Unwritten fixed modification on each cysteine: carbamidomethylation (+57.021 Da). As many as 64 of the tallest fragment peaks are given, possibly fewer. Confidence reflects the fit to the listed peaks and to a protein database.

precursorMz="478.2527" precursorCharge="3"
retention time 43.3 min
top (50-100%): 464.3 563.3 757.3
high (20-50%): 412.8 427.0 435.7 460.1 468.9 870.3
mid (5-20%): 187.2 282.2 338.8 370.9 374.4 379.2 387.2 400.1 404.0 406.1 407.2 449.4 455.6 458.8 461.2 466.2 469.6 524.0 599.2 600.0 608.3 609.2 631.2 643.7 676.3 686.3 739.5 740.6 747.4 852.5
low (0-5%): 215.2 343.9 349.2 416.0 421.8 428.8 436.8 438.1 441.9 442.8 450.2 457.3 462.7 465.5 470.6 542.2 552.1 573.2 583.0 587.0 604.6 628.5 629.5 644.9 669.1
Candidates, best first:
#1 SGAGNSPDAIVGFIK	99%
Molecular formula: C63H101N17O21; Calculated monoisotopic mass: 1431.7358 Da; Error: +0.3 ppm; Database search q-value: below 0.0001; Measured neutral mass: 1431.736 Da
Labelled peaks:
563.3 → y5
464.3 → y4
757.3 → b9
427.0 → b10-18^2+
435.7 → b10^2+
870.3 → b10
282.2 → y5^2+
338.8 → y6^2+
524.0 → y10^2+
387.2 → b5
676.3 → y6
643.7 → b14^2+
379.2 → b9^2+
374.4 → y7^2+
686.3 → b8
747.4 → y7
465.5 → y4 isotope

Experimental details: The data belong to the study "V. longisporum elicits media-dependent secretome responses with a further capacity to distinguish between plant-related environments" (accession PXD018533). Organism: Verticillium longisporum. Cleavage enzyme: trypsin. Acquired on LTQ Orbitrap Velos with CID. Fragments were measured at unit resolution, so match them within 0.5 m/z.